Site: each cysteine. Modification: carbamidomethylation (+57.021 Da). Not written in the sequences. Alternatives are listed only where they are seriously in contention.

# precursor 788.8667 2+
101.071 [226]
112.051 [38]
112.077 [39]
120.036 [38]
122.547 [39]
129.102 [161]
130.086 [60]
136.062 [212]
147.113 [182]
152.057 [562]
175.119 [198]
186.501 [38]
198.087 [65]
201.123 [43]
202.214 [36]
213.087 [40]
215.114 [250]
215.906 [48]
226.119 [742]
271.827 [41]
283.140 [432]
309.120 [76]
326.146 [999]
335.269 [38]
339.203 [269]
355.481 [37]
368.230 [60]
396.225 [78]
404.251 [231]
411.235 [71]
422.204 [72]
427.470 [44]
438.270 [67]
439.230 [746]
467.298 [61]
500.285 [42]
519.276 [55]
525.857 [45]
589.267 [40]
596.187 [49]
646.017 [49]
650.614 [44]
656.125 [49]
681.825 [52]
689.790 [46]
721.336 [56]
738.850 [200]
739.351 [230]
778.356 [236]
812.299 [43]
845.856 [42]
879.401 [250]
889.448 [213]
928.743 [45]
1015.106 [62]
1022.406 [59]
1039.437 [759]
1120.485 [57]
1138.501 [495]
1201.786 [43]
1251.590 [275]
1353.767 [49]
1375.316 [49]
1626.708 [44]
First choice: [Carbamyl]-GPQLVCTGSDDGTVK
Probability correct: 0.99
Calculated monoisotopic mass: 1575.7199 Da
Error: -0.7 ppm
Intensity explained: 67%
Bond coverage: 11 of 14
Residues the ladder does not order: S9-D10, G12-V14
Identified fragments: 326.146 [b3], 1039.437 [y10], 439.230 [b4], 226.119 [int PQ], 1138.501 [y11], 1251.590 [y12], 339.203 [int PQL], 879.401 [y9], 778.356 [y8], 404.251 [y4], 739.351 [y14²⁺ isotope], 101.071 [imm(Q)], 738.850 [y14²⁺], 147.113 [y1], 129.102 [y1-H2O], 309.120 [b3-NH3], 422.204 [b4-NH3], 411.235 [a4], 438.270 [int PQLV], 198.087 [b2], 130.086 [y1-NH3], 1022.406 [y10-NH3], 1120.485 [y11-H2O], 721.336 [y7], 519.276 [y5], 201.123 [int TV]

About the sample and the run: organism=Homo sapiens. Metastatic castration resistant prostate cancer tissues obtained at rapid autopsy were profiled by phosphoproteomics and integrated with mutational and transcriptomic data to infer activated kinases and signaling networks per patient. Patient pathway profiles were compared with prostate cancer cell lines such as 22Rv1. Sample conditions: method: Q Exactive. Enzyme: trypsin. Fragmentation used: HCD.